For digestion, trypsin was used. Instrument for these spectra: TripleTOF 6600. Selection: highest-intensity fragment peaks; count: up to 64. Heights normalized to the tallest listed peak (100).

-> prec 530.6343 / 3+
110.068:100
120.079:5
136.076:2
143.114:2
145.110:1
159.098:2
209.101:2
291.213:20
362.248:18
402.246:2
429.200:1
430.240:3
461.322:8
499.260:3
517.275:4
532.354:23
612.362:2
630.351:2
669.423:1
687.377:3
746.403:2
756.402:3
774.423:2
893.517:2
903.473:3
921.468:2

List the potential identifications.
1. [+144.1021]-DGLSIGSFHAVAK[+144.1021] (0.99)

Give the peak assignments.
532.35  y_4
291.21  y_1
362.25  y_2
461.32  y_3
120.08  F immonium
517.28  b_4
756.40  b_7-H2O
430.24  b_3
499.26  b_4-H2O
903.47  b_8-H2O
687.38  b_6
774.42  b_7
402.25  a_3
630.35  b_5
209.10  HA internal
921.47  b_8
145.11  tag ion
669.42  y_5

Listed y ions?
y1, y2, y3, y4 and y5.